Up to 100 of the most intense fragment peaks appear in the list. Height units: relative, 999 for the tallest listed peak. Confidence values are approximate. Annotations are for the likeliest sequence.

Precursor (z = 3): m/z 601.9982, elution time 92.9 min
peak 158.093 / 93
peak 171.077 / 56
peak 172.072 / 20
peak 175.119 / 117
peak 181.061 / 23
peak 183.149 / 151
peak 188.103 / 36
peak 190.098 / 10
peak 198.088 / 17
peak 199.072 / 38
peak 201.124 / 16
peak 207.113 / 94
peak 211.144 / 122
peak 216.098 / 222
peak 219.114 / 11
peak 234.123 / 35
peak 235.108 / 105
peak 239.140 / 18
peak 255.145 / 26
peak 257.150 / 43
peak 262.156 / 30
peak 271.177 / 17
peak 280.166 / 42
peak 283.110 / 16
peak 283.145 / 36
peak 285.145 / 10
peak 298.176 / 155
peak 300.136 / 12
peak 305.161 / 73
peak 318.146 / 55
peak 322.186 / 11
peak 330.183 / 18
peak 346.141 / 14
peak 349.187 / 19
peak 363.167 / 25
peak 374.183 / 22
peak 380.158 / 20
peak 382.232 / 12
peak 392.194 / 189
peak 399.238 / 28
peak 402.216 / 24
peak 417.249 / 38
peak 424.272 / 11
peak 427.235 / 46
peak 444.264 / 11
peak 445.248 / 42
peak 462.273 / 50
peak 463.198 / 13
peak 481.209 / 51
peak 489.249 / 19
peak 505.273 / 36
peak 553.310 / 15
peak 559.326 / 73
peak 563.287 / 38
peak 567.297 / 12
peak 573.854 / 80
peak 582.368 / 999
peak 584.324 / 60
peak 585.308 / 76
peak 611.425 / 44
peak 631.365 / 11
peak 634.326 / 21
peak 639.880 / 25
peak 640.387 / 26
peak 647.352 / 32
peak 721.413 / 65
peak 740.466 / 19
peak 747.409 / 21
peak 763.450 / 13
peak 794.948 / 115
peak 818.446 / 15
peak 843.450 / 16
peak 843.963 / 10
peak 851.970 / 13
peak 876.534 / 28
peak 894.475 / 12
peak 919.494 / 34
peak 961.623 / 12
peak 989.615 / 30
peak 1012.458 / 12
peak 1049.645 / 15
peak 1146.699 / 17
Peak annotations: 175.12 -> y1 +R; 611.43 -> y5; 740.47 -> y6 +E; 582.37 -> y10++; 639.88 -> y11++ +D; 721.41 -> y12++ +Y; 794.95 -> y13++ +F; 851.97 -> y14++ +N; 216.10 -> b2 +TN; 363.17 -> b3 +F; 158.09 -> y1-NH3; 271.18 -> y2-NH3; 1049.65 -> y9-NH3; 1146.70 -> y10-NH3; 573.85 -> y10-NH3++; 631.37 -> y11-NH3++; 843.45 -> y14-NH3++; 198.09 -> b2-H2O; 199.07 -> b2-NH3; 346.14 -> b3-NH3; 188.10 -> a2; 183.15 -> int. PL-CO; 211.14 -> int. PL; 399.24 -> int. LRE; 553.31 -> int. PGLRE; 640.39 -> y11++ 13C
First choice: TNFYDPGLREPLIIR 99%
Modifications: none
Elemental formula: C83H130N22O23
Monoisotopic mass: 1802.9679 Da
Share of listed intensity explained: 54%
Bond coverage: 8 of 14
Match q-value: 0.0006
Protein: N-sulfoglucosamine sulfohydrolase (A0A8R2AMQ8)
Position in protein: 288-302
Precursor neutral mass: 1802.973 Da
Stretches of unproven order: P6-R9, P11-I14

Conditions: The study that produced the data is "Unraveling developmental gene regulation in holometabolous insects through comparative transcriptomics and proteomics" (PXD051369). In terms of species, the sample is from Bombyx mori. Experimental condition: material: whole animal; time: egg, freshly laid (white); stage: egg. Cleavage enzyme: trypsin. Acquired on Orbitrap Exploris 480 with HCD.